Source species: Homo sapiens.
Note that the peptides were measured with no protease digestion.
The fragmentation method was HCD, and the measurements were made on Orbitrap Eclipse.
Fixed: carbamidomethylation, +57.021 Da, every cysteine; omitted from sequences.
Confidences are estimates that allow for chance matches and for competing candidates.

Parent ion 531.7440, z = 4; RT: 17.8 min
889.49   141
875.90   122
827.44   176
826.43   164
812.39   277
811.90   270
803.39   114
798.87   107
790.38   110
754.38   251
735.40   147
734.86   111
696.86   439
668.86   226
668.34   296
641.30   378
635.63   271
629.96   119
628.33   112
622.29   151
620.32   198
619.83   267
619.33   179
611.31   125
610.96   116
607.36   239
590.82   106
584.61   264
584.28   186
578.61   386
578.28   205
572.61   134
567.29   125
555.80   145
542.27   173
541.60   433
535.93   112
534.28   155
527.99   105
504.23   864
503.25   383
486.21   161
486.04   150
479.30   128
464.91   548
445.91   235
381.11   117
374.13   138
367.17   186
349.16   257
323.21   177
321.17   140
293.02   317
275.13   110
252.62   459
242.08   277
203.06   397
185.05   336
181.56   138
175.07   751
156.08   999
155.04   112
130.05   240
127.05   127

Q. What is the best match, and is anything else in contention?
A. DSGNQDDGPQQRPPKPGGHH
Estimated probability: 99%

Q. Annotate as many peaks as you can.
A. y1 (156.08) | a2 (175.07) | b2-H2O (185.05) | b2 (203.06) | b3-H2O (242.08) | y5(2+) (252.62) | y2-H2O (275.13) | internal-PPK (323.21) | internal-PGGH (349.16) | b4 (374.13) | y12(3+) (445.91) | y13(3+) (464.91) | internal-RPPK (479.30) | y14(3+) (503.25) | y5 (504.23) | y15(3+) (541.60) | y10(2+) (555.80) | y16(3+) (584.28) | y16(3+) 13C (584.61) | y11-NH3(2+) (611.31) | y11(2+) (619.83) | y17(3+) (622.29) | y18(3+) (641.30) | y12(2+) (668.34) | y13(2+) (696.86) | y14(2+) (754.38) | y15-NH3(2+) (803.39) | y15(2+) (811.90) | y8 (826.43)

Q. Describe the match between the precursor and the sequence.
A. Calc. m/z 531.7455, error -2.8 ppm.

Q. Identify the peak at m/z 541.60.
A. The m/z 541.60 peak is y15(3+), meaning the last 15 residues (DDGPQQRPPKPGGHH), charge 3+.

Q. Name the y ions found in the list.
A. y1, y5, y8, y10, y11, y12, y13, y14, y15, y16, y17 and y18.

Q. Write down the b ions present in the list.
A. b2 and b4.